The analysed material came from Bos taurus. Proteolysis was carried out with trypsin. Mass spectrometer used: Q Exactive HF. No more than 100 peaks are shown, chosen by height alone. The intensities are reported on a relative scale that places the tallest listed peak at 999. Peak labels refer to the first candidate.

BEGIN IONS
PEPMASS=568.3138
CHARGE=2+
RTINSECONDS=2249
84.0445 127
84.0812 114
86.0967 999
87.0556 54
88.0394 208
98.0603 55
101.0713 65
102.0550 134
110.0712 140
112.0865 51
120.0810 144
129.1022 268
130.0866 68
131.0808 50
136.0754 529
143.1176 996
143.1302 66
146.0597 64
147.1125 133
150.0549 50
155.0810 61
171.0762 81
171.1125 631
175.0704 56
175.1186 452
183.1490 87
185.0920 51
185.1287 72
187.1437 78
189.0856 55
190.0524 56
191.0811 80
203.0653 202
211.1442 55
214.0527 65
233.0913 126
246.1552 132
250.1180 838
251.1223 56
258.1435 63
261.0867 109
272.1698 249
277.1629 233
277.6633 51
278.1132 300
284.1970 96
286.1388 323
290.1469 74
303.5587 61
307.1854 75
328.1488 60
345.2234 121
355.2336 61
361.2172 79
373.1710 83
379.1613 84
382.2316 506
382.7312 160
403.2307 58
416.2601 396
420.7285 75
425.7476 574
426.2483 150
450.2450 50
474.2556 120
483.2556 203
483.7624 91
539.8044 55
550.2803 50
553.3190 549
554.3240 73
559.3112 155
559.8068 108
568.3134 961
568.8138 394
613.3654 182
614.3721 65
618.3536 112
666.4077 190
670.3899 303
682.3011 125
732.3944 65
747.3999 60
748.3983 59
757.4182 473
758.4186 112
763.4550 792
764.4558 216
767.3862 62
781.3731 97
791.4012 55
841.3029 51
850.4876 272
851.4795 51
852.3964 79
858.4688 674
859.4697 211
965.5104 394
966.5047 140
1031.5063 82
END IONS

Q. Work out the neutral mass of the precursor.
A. 1134.613 Da, found by subtracting 1.00728 from the m/z and multiplying the difference by 2.

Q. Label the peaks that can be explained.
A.
  175.1186 y1+ +R
  246.1552 y2+ +A
  345.2234 y3+ +V
  416.2601 y4+ +A
  553.3190 y5+ +H
  277.1629 y5++
  666.4077 y6+ +L
  763.4550 y7+ +P
  382.2316 y7++
  850.4876 y8+ +S
  425.7476 y8++
  965.5104 y9+ +D
  483.2556 y9++
  539.8044 y10++ +L
  171.1125 b2+ +GL
  286.1388 b3+ +D
  373.1710 b4+ +S
  791.4012 b8+
  474.2556 y9-H2O++
  143.1176 a2+
  258.1435 a3+
  559.3112 parent-H2O++
  568.3134 parent++
  175.0704 DS-CO internal
  183.1490 PL-CO internal
  185.0920 SP internal
  203.0653 DS internal
  211.1442 PL internal
  86.0967 imm L/I
  88.0394 imm D
  110.0712 imm H
  112.0865 imm R-NH3
  277.6633 y5++ isotope
  382.7312 y7++ isotope
  426.2483 y8++ isotope
  554.3240 y5+ isotope
  568.8138 parent++ isotope
  764.4558 y7+ isotope

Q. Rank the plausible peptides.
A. GLDSPLHAVAR, probability 0.99
Another precursor seems to contribute: NYTSGPLLDR (2+), giving b2+ 278.1132, y2+ 290.1469, b3+ 379.1613, y3+ 403.2307, y5+ 613.3654, y6+ 670.3899, y7+ 757.4182, y8+ 858.4688